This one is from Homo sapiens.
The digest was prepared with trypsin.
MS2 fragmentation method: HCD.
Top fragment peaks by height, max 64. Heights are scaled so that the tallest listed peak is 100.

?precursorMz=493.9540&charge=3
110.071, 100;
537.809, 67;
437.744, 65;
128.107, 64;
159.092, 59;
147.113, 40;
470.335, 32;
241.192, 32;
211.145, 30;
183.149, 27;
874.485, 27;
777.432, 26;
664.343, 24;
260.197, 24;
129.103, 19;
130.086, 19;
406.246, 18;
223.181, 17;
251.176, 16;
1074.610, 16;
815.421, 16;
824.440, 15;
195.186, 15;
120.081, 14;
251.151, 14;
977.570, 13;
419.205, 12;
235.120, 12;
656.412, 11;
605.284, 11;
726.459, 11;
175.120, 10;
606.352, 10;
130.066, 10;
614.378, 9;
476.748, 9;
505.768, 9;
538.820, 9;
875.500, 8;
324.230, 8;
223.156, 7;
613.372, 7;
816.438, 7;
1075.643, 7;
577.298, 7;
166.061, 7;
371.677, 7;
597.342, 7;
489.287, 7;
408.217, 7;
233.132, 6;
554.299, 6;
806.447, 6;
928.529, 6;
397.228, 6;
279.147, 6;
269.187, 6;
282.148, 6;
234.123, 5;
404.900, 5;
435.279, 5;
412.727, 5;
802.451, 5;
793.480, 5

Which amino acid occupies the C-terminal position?
Lysine (K)

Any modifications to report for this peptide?
Yes. What should be reported: acetylation on the N-terminus.

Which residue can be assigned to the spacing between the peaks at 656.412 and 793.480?
Measured gap 137.068 versus residue mass 137.059: a match to histidine (H).

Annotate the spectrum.
110.071 -> imm H, 537.809 -> y9++, 128.107 -> a1, 159.092 -> imm W, 147.113 -> y1, 470.335 -> y4, 241.192 -> a2, 211.145 -> internal PL, 183.149 -> internal PL-CO, 260.197 -> y2, 129.103 -> y1-H2O, 130.086 -> y1-NH3, 406.246 -> b3, 251.176 -> b2-H2O, 1074.610 -> y9, 824.440 -> b7, 251.151 -> internal LH, 977.570 -> y8, 419.205 -> internal HPPS, 235.120 -> internal HP, 656.412 -> y5, 605.284 -> internal PPSHW, 505.768 -> b8++, 324.230 -> internal PLI, 223.156 -> internal LH-CO, 597.342 -> y10-H2O++, 489.287 -> y8++, 554.299 -> b9++, 269.187 -> b2, 282.148 -> internal PPS, 412.727 -> b7++, 793.480 -> y6

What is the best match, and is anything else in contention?
(ac)-LLHPPSHWPLIK
Conf.: firm, 99%

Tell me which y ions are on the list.
y1, y2, y4, y5, y6, y8 and y9.

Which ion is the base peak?
For m/z 110.071, the assignment is imm H: the immonium ion of histidine.

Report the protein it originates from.
Catenin beta-1 (CTNNB1, P35222), residues 497 to 508.